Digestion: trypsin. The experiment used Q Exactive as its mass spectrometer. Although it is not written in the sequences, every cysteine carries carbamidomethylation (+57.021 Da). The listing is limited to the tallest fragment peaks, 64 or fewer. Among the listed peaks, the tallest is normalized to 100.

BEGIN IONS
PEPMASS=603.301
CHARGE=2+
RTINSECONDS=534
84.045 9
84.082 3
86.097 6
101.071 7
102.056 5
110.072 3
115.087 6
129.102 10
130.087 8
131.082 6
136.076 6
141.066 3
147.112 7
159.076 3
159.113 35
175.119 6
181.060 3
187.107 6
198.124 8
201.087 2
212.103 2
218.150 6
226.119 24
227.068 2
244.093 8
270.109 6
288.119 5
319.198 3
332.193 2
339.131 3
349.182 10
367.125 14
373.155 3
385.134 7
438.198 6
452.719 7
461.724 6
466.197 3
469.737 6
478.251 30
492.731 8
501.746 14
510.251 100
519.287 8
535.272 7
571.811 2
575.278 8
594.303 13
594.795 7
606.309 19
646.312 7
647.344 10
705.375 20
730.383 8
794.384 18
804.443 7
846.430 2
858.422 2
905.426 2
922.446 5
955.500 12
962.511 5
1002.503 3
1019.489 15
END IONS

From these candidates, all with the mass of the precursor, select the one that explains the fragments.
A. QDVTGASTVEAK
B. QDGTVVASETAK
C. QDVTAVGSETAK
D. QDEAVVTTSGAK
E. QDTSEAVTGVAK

Answer B: QDGTVVASETAK. b and y ion matches: 5 for A, 9 for B, 6 for C, 5 for D and 4 for E.

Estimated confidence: confident
Peak assignments: 147.112 is y1, 218.150 is y2, 319.198 is y3, 535.272 is y5, 606.309 is y6, 705.375 is y7, 804.443 is y8, 962.511 is y10, 244.093 is b2, 129.102 is y1-18, 130.087 is y1-17, 227.068 is b2-17, 385.134 is b4-17, 101.071 is a1, 594.303 is p-18^2+, 594.795 is p-17^2+, 270.109 is internal ASE-18, 288.119 is internal ASE, 84.045 is Imm-E-18, 84.082 is Imm-K-17, 102.056 is Imm-E